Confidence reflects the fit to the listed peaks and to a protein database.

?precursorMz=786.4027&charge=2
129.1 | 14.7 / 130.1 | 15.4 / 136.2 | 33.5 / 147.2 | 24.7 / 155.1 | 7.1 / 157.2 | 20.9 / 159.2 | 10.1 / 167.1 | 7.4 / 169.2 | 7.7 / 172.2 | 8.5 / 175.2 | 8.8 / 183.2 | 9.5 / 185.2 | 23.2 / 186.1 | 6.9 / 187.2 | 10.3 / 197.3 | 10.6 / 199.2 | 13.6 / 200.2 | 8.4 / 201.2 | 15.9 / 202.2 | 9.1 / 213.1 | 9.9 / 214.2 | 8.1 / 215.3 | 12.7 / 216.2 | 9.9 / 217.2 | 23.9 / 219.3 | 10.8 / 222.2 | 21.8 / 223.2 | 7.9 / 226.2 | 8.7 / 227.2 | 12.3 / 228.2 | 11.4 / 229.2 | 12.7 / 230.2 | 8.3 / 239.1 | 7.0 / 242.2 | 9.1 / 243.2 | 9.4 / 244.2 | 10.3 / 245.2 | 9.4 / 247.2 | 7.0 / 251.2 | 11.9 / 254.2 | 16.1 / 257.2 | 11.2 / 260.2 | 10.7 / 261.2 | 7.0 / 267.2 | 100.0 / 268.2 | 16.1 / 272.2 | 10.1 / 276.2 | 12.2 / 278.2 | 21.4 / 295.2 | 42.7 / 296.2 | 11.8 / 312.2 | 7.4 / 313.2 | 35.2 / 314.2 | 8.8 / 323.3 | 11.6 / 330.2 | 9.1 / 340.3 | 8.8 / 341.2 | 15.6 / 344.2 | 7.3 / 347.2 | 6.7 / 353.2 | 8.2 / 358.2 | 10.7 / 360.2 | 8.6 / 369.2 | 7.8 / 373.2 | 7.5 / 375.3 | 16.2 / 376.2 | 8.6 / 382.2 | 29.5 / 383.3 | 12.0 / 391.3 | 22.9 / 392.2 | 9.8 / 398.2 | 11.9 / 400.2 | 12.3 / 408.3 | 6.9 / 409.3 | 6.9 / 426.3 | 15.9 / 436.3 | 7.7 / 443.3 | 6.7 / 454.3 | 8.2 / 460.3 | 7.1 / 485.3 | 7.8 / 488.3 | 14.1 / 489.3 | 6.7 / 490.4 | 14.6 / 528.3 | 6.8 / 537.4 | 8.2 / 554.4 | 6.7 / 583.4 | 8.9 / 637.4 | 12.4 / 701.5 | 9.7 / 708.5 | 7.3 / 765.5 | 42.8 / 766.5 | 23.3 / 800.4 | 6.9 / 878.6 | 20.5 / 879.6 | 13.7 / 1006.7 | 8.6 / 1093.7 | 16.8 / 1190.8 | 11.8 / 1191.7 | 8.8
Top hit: MYSPSQIGAFVLMK (0.99)
Modified residues: none | Elemental formula: C72H114N16O19S2 | Calculated mass: 1570.7888 Da | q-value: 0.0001 | Protein: Heat shock protein cognate 5 (408605, A0A7M6ULL9) | Residues: 166-179 | Protein's organism: Apis mellifera
Ions assigned:
| m/z | ion |
|---|---|
| 147.2 | y1 +K |
| 278.2 | y2 +M |
| 391.3 | y3 +L |
| 490.4 | y4 +V |
| 637.4 | y5 +F |
| 708.5 | y6 +A |
| 765.5 | y7 +G |
| 878.6 | y8 +I |
| 1006.7 | y9 +Q |
| 1093.7 | y10 +S |
| 1190.8 | y11 +P |
| 295.2 | b2 +MY |
| 382.2 | b3 +S |
| 129.1 | y1-H2O |
| 260.2 | y2-H2O |
| 373.2 | y3-H2O |
| 267.2 | a2 |
| 136.2 | imm(Y) |
| 766.5 | y7 13C |
| 879.6 | y8 13C |
| 1191.7 | y11 13C |

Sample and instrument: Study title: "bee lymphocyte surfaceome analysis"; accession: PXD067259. Species: Apis mellifera. Sample conditions: material: hemocytes; extract: cell-surface tryptic shaving peptides. Proteolysis: trypsin. Instrument = Orbitrap Exploris 240; fragmentation = HCD. Fragment tolerance: 0.5 m/z.